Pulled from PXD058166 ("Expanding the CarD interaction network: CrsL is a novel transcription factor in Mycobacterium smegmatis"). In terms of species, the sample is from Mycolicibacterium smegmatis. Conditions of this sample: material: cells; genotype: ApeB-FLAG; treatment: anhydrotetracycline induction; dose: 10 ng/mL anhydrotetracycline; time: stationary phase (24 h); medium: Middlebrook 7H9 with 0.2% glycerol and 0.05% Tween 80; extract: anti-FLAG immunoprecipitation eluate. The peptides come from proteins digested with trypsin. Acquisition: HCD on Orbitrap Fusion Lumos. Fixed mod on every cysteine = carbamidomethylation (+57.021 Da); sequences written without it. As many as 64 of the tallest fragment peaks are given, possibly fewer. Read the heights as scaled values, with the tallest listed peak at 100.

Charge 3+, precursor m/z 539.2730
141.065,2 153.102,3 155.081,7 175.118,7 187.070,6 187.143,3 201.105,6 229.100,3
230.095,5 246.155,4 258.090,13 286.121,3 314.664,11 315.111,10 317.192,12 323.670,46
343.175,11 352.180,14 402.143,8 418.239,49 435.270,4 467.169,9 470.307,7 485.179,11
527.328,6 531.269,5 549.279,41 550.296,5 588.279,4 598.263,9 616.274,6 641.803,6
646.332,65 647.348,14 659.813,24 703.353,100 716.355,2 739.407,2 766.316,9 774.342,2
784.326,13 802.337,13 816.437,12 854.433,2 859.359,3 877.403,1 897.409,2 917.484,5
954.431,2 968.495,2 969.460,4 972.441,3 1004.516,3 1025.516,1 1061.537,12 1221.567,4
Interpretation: TRVIGPDDDPDFLR, 99%
Mods: none
Monoisotopic mass: 1614.8002 Da
Bonds covered: 8 of 13
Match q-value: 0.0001
Taxon: Mycolicibacterium smegmatis
Measured neutral mass: 1614.797 Da
Order taken from the database: T1-I4, P6-D7, F12-L13
Assignments: 175.118 (y1 +R), 435.270 (y3 +FL), 550.296 (y4 +D), 647.348 (y5 +P), 877.403 (y7 +DD), 470.307 (b4), 527.328 (b5 +G), 739.407 (b7 +PD), 854.433 (b8 +D), 969.460 (b9 +D), 418.239 (y3-NH3)
Probable second peptide in the scan: ADLPCGSTIGPMTAAR (3+), giving 187.070 (b2), 246.155 (y2), 317.192 (y3), 549.279 (y5), 646.332 (y6), 703.353 (y7), 802.337 (b8), 816.437 (y8), 917.484 (y9), 972.441 (b10), 1004.516 (y10), 1061.537 (y11), 1221.567 (y12)